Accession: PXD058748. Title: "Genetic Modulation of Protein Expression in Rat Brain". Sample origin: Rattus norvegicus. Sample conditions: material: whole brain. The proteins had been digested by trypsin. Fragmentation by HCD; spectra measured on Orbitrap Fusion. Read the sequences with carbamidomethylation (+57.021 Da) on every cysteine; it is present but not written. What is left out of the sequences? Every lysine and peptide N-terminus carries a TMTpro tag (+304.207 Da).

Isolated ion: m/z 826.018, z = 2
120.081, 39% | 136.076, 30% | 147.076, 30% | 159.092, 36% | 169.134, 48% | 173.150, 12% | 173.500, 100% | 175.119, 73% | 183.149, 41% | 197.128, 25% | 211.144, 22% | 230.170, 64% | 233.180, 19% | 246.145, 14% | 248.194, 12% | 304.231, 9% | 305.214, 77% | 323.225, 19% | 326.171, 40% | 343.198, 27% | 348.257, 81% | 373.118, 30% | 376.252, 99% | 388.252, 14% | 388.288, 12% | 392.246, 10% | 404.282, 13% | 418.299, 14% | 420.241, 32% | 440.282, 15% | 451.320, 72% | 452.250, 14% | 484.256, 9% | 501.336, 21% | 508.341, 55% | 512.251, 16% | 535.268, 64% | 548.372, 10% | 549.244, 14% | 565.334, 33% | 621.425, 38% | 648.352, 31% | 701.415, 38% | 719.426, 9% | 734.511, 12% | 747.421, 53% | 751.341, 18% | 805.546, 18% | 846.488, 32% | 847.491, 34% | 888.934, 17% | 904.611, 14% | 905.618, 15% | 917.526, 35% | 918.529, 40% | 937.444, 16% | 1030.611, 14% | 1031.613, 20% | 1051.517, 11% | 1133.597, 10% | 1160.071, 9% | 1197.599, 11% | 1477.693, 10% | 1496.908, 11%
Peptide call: DDIVVAILGK
Assignment confidence: very high, 99%
Modifications: only the fixed ones; Theoretical neutral mass: 1650.0213 Da; Protein: Voltage-gated inwardly rectifying potassium channel KCNH7 (Kcnh7, O54852); Position in protein: 795-804; Measured neutral mass: 1650.021 Da; Order not fixed by the main ion series: none
Peak assignments: [(305.214, "whole tag"), (392.246, "a1"), (420.241, "b1"), (451.320, "y1"), (508.341, "y2"), (535.268, "b2"), (621.425, "y3"), (648.352, "b3"), (719.426, "a4"), (734.511, "y4"), (747.421, "b4"), (805.546, "y5"), (846.488, "b5"), (847.491, "b5 M+1"), (904.611, "y6"), (905.618, "y6 M+1"), (917.526, "b6"), (918.529, "b6 M+1"), (1030.611, "b7")]